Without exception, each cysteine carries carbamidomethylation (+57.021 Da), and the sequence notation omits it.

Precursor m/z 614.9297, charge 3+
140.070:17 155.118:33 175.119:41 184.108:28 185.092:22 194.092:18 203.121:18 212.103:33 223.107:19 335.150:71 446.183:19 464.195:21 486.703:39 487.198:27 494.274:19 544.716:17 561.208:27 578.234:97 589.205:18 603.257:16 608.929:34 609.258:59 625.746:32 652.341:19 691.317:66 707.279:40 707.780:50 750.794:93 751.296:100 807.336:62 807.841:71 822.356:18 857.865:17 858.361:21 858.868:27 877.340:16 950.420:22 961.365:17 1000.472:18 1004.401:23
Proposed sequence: QTLSYYDQMLNECR and a sodium ion in place of a proton (+21.982 Da), position not fixed by the fragments
Conf.: 0.90
Runners-up: -
Protein: Iron-containing redox enzyme family protein (Bd2464, Q6MKD5)
Taxon: Bdellovibrio bacteriovorus
Observed mass: 1841.767 Da
Explained peaks: y11 2+ iso1 at 751.30, y4 at 578.23, y11 2+ at 750.79, y2 at 335.15, y12 2+ iso1 at 807.84, y5 at 691.32, y12 2+ at 807.34, parent-NH3 3+ at 609.26, y10 2+ iso1 at 707.78, y1 at 175.12, y10 2+ at 707.28, parent-H2O 3+ at 608.93, b2-H2O at 212.10, y9 2+ at 625.75, y4-NH3 at 561.21, y13 2+ iso2 at 858.87, b8-NH3 at 1004.40, y7 at 950.42, y3 at 464.20, y13 2+ iso1 at 858.36, y3-H2O at 446.18, y6 at 822.36, y13 2+ at 857.87

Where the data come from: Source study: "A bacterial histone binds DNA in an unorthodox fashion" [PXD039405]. Cleaved with trypsin. Fragmentation: HCD.